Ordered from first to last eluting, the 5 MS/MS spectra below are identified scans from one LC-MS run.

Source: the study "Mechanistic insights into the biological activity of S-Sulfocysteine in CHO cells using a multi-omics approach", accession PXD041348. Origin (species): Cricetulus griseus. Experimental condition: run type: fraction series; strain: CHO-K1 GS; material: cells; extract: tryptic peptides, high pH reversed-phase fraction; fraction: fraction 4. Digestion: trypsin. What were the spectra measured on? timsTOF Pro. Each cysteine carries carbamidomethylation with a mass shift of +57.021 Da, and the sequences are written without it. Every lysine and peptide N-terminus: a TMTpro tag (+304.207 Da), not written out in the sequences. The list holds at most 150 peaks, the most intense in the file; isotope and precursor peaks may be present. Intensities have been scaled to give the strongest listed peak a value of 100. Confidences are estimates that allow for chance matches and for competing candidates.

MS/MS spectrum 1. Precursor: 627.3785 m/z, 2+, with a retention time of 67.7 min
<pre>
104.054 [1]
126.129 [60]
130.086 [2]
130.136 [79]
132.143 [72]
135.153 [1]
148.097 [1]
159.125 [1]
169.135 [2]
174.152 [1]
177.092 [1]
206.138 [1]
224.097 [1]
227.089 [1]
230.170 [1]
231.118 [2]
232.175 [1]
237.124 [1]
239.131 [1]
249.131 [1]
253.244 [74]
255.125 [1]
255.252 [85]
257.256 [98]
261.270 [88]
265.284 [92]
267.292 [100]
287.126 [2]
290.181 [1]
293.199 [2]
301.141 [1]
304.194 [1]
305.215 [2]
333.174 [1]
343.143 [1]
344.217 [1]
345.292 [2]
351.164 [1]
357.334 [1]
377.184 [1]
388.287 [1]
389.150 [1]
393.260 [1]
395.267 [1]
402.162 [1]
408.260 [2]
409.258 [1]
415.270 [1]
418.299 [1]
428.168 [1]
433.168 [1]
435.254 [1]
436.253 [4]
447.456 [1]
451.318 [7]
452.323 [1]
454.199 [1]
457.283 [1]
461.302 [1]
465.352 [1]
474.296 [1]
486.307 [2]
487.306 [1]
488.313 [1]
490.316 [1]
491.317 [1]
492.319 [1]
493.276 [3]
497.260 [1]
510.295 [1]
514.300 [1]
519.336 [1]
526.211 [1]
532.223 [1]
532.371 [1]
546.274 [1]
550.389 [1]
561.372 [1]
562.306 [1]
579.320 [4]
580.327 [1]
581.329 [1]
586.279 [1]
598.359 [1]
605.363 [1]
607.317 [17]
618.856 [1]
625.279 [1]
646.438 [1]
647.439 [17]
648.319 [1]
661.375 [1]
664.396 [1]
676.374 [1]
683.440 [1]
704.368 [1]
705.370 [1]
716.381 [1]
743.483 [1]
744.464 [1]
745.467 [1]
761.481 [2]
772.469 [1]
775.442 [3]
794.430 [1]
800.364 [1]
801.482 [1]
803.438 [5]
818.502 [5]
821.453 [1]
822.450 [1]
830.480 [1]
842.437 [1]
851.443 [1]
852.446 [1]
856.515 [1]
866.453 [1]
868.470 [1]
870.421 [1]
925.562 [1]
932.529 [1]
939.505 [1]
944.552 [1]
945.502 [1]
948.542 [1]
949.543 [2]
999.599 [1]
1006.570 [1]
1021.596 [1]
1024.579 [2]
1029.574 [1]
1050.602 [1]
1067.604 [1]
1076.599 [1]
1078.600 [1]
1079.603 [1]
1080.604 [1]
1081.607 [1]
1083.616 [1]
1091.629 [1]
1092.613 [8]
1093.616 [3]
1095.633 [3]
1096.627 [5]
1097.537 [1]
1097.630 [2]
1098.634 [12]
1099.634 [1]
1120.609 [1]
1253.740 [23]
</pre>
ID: MGAPAAK, probability 0.90
PTMs: only the fixed ones
Calculated mass: 1252.7459 Da
Mass error: -2.7 ppm
Protein match: Uncharacterized protein (I79_016024, G3HYA1)
Observed mass: 1252.742 Da
Matched peaks:
104.054  M immonium
126.129  tag reporter
130.136  tag reporter
132.143  tag reporter
135.153  tag reporter
305.215  intact tag
408.260  a1
436.253  b1
451.318  y1
452.323  y1 iso1
493.276  b2
761.481  y5
775.442  a6
801.482  y6-NH3
803.438  b6
818.502  y6
1253.740  precursor

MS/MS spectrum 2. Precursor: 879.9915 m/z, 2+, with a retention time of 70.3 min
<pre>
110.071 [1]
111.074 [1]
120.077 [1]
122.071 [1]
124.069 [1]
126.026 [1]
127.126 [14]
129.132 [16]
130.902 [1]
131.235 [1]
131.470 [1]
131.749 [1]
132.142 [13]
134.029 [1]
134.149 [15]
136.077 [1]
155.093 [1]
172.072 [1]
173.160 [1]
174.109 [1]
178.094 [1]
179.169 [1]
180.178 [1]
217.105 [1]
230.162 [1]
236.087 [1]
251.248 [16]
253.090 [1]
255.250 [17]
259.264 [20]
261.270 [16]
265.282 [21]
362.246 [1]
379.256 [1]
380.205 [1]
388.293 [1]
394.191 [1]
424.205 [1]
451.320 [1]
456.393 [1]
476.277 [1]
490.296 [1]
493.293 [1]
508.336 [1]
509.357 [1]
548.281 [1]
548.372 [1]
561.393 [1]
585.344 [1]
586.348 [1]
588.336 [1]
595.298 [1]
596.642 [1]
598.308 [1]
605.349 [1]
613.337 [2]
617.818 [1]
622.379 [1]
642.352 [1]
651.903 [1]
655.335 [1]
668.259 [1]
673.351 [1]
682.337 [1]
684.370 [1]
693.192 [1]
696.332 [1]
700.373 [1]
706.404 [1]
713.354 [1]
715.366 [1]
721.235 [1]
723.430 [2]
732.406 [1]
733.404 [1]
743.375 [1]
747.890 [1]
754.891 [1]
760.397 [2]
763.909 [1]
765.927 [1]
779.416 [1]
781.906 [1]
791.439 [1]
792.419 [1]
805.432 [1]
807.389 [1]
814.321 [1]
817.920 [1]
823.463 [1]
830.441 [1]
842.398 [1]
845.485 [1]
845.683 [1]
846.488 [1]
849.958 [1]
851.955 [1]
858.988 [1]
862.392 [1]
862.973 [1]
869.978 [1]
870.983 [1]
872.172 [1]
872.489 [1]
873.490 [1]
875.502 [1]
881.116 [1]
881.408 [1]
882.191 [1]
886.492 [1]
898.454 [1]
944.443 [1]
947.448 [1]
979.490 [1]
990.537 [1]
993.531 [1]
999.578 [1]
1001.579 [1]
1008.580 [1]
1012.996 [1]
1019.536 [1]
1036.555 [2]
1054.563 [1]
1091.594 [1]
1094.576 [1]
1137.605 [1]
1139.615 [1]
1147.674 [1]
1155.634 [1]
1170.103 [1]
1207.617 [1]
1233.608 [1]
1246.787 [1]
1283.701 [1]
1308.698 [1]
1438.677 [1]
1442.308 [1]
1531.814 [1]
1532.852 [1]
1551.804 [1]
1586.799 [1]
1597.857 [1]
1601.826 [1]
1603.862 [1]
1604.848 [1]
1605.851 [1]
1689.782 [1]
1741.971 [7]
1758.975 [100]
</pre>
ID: GNHFLYTNGK, probability 0.90
PTMs: only the fixed ones
Calculated mass: 1757.9710 Da
Mass error: -1.4 ppm
Observed mass: 1757.968 Da
Matched peaks:
110.071  H immonium
111.074  H immonium iso1
127.126  tag reporter
129.132  tag reporter
132.142  tag reporter
134.149  tag reporter
136.077  Y immonium
451.320  y1
476.277  b2
508.336  y2
585.344  a3
605.349  y3-NH3
613.337  b3
617.818  b8-NH3^2
622.379  y3
642.352  y8^2
706.404  y4-NH3
723.430  y4
732.406  a4
733.404  a4 iso1
743.375  b4-NH3
760.397  b4
870.983  precursor-H2O^2
873.490  b5
886.492  y5
999.578  y6
1019.536  b6-NH3
1036.555  b6
1137.605  b7
1233.608  b8-H2O
1283.701  y8
1758.975  precursor

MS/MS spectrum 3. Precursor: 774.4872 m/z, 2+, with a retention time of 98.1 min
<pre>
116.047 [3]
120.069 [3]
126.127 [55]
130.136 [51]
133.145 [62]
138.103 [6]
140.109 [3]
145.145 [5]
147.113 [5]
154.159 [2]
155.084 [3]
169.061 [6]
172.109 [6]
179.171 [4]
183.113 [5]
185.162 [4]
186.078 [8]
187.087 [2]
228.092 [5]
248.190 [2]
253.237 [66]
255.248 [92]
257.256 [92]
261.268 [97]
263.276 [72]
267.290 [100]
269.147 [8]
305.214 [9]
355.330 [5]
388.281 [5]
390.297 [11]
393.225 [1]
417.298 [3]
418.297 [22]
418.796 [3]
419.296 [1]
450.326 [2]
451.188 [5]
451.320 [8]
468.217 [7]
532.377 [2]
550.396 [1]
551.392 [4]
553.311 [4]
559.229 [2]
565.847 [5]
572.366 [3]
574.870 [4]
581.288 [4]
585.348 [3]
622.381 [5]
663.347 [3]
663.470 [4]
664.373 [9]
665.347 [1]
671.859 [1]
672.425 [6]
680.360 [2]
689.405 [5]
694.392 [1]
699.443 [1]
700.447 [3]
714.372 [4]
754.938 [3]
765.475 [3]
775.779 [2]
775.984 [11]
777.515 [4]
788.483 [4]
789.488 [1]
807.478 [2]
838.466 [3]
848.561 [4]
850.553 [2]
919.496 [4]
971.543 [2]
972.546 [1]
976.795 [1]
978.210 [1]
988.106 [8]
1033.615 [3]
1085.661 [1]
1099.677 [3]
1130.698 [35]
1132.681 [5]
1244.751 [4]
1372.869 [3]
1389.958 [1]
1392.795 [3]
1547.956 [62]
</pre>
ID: LPGQANLVK, probability 0.90
PTMs: only the fixed ones
Calculated mass: 1546.9692 Da
Mass error: -6.0 ppm
Observed mass: 1546.960 Da
Matched peaks:
126.127  tag reporter
130.136  tag reporter
133.145  tag reporter
305.214  intact tag
390.297  a1
418.297  b1
451.320  y1
532.377  y2-H2O
550.396  y2
565.847  y8^2
572.366  b3
663.470  y3
765.475  precursor-H2O^2
777.515  y4
848.561  y5
1033.615  y7
1130.698  y8

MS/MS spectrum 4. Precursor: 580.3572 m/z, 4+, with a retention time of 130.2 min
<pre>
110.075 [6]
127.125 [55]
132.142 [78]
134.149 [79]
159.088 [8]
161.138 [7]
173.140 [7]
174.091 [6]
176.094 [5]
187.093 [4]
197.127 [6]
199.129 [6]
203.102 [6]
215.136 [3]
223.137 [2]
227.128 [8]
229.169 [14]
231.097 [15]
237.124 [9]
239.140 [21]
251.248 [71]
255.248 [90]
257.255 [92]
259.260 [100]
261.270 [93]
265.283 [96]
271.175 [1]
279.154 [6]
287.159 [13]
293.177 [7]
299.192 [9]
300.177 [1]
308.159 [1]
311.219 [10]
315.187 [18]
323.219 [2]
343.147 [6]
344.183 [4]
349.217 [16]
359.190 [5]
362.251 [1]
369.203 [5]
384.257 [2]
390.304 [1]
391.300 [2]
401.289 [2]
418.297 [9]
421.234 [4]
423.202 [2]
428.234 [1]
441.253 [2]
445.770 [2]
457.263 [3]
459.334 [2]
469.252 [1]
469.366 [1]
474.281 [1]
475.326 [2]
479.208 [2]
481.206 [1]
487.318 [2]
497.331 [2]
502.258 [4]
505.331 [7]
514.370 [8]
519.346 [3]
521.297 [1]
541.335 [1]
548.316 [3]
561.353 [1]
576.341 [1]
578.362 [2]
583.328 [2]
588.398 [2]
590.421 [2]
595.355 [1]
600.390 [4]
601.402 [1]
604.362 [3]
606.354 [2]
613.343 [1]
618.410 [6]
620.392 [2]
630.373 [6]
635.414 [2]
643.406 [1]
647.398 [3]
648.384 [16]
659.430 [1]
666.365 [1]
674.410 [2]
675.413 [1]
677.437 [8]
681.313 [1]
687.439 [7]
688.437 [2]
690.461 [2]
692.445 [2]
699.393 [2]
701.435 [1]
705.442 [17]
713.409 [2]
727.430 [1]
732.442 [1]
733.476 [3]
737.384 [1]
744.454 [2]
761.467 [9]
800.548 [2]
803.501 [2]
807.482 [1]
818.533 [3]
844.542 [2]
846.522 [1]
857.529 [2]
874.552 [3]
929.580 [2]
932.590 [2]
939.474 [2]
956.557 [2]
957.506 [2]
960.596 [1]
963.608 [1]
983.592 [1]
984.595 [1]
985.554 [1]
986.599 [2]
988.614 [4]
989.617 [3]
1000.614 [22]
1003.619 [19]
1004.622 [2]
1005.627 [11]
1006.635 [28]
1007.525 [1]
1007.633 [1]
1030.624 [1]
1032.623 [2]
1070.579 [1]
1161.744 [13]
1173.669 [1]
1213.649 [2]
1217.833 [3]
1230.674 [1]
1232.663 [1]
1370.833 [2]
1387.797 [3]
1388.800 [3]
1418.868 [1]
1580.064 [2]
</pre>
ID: ISLSILQQQLGRPEK, probability 0.90
PTMs: only the fixed ones
Calculated mass: 2317.3979 Da
Mass error: +0.8 ppm
Protein match: General transcription factor 3C polypeptide 3 (Gtf3c3, G3IKV5)
Observed mass: 2317.400 Da
Matched peaks:
127.125  tag reporter
132.142  tag reporter
134.149  tag reporter
390.304  a1
418.297  b1
445.770  y5^2
487.318  b2-H2O
505.331  b2
590.421  a3
618.410  b3
630.373  y8^2
687.439  b4-H2O
688.437  b4-H2O iso1
705.442  b4
807.482  y11^2
818.533  b5
986.599  y6-NH3
1003.619  y6
1004.622  y6 iso1
1387.797  y9
1388.800  y9 iso1

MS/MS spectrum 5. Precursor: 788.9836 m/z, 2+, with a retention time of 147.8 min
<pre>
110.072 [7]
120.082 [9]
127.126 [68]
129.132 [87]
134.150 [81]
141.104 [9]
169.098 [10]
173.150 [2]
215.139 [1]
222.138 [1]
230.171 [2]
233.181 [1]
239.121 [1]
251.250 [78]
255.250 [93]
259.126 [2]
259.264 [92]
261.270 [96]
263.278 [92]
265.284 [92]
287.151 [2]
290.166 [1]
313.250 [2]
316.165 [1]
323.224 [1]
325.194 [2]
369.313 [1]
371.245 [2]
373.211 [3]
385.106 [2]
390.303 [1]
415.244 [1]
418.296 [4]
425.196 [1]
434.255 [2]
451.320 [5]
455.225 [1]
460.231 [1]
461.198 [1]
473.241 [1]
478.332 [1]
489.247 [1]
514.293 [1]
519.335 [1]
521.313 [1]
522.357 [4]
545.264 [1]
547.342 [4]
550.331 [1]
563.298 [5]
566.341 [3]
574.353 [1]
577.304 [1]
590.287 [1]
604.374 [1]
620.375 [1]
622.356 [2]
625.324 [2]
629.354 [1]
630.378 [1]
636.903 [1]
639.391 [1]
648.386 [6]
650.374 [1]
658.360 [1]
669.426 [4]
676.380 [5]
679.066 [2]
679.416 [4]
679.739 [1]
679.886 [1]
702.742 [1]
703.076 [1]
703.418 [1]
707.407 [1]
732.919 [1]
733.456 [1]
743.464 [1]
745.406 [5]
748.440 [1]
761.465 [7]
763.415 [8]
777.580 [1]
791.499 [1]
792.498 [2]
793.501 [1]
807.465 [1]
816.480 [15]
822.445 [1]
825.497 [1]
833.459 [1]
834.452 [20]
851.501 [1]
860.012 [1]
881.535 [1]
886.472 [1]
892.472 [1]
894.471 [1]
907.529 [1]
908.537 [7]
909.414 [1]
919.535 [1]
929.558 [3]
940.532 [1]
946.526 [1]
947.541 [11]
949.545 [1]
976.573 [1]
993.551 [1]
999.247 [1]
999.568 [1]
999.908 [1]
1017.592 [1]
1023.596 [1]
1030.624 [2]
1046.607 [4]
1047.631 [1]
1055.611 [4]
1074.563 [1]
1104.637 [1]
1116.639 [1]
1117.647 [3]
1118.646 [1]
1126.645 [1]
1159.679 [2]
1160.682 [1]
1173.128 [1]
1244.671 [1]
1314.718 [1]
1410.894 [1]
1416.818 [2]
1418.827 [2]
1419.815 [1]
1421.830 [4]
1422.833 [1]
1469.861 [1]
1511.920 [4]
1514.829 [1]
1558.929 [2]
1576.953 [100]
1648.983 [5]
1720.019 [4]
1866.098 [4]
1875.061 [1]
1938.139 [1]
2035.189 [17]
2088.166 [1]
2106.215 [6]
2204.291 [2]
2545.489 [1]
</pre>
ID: LETIFFAK, probability 0.90
PTMs: only the fixed ones
Calculated mass: 1575.9522 Da
Mass error: +0.3 ppm
Protein match: Ubiquitin carboxyl-terminal hydrolase (Uchl5, G3HUN1)
Observed mass: 1575.953 Da
Matched peaks:
120.082  F immonium
127.126  tag reporter
129.132  tag reporter
134.150  tag reporter
390.303  a1
418.296  b1
451.320  y1
522.357  y2
547.342  b2
630.378  b3-H2O
648.386  b3
669.426  y3
743.464  b4-H2O
761.465  b4
816.480  y4
908.537  b5
1030.624  y6
1055.611  b6
1126.645  b7
1159.679  y7
1160.682  y7 iso1
1576.953  precursor